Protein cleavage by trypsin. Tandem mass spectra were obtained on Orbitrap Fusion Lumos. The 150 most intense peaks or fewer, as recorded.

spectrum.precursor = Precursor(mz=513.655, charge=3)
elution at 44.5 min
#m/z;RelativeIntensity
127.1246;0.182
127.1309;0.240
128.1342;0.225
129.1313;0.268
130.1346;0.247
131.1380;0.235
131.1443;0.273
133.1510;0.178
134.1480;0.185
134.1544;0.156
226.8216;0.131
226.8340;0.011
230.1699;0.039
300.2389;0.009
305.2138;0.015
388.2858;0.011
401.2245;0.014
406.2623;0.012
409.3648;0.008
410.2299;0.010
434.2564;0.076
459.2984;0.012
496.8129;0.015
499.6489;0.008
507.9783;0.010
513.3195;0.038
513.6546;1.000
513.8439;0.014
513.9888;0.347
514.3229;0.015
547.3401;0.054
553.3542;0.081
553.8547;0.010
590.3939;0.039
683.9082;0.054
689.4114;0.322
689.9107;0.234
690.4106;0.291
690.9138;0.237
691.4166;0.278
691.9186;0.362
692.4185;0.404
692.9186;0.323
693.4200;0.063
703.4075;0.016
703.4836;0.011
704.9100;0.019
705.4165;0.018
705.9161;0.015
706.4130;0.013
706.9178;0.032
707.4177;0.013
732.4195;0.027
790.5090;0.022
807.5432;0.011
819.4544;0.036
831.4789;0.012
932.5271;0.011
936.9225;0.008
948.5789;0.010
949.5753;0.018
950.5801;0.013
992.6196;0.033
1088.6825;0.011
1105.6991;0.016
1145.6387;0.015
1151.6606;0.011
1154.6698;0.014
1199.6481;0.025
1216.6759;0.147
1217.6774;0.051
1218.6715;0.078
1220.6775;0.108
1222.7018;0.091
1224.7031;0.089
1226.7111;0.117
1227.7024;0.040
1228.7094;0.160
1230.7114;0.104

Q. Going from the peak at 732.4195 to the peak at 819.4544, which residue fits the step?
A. Subtraction gives 87.0349, which matches the residue mass of serine (S) (87.0320).

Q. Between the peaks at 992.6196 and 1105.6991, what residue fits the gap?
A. The separation is 113.0795, consistent with leucine or isoleucine (L/I) at residue mass 113.0841.

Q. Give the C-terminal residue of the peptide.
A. Arginine (R)

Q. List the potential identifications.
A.
* [TMTpro]-EIGQSIK[TMTpro]R	99%

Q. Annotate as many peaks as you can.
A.
precursor 3+ 513.65
precursor 3+ 13C 513.99
reporter ion 131.14
reporter ion 129.13
reporter ion 130.13
reporter ion 127.13
reporter ion 131.14
reporter ion 128.13
reporter ion 134.15
reporter ion 127.12
reporter ion 133.15
reporter ion 134.15
y7 2+ 553.35
b1 434.26
b2 547.34
y2-NH3 590.39
b5 819.45
y6 992.62
b4 732.42
y4-NH3 790.51
y7 1105.70
y6 2+ 496.81
precursor 3+ 13C2 514.32
cleaved tag 305.21
y5-H2O 2+ 459.30
a1 406.26
y4 807.54
y3-NH3 703.48
b6 932.53
y7-NH3 1088.68
precursor-NH3 3+ 507.98
y7 2+ 13C 553.85

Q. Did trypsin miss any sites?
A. The enzyme failed to cut after K7, giving a count of 1.